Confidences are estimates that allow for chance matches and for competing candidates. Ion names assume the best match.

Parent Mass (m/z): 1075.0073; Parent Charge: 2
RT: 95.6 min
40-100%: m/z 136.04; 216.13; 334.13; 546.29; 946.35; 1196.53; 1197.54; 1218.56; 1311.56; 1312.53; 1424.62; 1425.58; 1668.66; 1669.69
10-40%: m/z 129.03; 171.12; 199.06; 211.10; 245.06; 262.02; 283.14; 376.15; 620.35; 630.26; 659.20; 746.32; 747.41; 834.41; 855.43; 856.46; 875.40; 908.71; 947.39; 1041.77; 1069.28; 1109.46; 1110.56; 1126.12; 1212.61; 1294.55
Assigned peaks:
262.02  y2+
376.15  y3+
546.29  y5+
659.20  y6+
746.32  y7+
875.40  y8+
946.35  y9+
1109.46  y10+
1196.53  y11+
1311.56  y12+
1424.62  y13+
1668.66  y15+
908.71  y16++
171.12  b2+
334.13  b3+
245.06  y2-NH3+
1294.55  y12-NH3+
136.04  Imm-Y
747.41  y7+ isotope
947.39  y9+ isotope
1197.54  y11+ isotope
1312.53  y12+ isotope
1425.58  y13+ isotope
1669.69  y15+ isotope
Top hit: VAYFN[Deamidated]ELDSYAESLGLNSR
Certainty: strong, 90%
Bond coverage: 14 of 18; Precursor neutral mass: 2148.000 Da

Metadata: Digestion: trypsin. Spectra from Orbitrap Fusion, fragmentation method HCD. Fragment masses are of low resolution, good to about 0.5 m/z.